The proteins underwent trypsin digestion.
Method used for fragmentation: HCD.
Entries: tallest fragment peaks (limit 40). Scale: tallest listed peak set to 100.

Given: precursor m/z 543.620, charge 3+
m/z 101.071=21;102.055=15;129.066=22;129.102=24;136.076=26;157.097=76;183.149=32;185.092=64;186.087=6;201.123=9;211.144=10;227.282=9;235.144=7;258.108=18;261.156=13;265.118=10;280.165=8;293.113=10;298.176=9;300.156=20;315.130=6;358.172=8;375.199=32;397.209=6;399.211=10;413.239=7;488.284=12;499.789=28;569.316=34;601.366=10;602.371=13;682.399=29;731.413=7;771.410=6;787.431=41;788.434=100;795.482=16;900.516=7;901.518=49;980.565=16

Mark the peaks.
399.211 [y3 +HSR] | 569.316 [y5 +GI] | 682.399 [y6 +I] | 795.482 [y7 +I] | 980.565 [y9 +GQ] | 129.066 [b2 +GA] | 258.108 [b3 +E] | 101.071 [a2] | 300.156 [internal AEV] | 315.130 [internal EGQ] | 102.055 [imm. E] | 136.076 [imm. Y]

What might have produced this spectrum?
GAEVYEGQIIGIHSR (99%)

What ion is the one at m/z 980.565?
The peak at m/z 980.565 comes from y9, that is, the last 9 residues (GQIIGIHSR), charge 1+.

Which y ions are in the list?
y3, y5, y6, y7 and y9.

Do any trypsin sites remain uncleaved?
There are none.